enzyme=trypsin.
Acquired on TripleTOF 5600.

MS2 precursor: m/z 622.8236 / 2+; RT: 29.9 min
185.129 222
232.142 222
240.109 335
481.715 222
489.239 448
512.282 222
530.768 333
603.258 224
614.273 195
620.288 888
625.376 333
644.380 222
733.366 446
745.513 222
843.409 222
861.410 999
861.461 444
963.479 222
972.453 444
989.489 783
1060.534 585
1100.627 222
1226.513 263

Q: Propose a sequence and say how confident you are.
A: ALAQQLMQERG
ID confidence: 0.99
Competing matches: none close

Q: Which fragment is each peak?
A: 185.13 = b2 | 232.14 = y2 | 489.24 = y4 | 512.28 = b5 | 530.77 = y9^2 | 603.26 = y5-NH3 | 620.29 = y5 | 625.38 = b6 | 733.37 = y6 | 843.41 = y7-H2O | 861.41 = y7 | 972.45 = y8-NH3 | 989.49 = y8 | 1060.53 = y9

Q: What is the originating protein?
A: N-acetylneuraminate lyase (nanA, P0A6L5, Escherichia coli), residues 287 to 297.

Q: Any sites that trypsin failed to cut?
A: No cut occurred after R10, so the count is 1.

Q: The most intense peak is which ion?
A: The identity of the m/z 861.410 peak is y7: the last 7 residues (QLMQERG), charge 1+.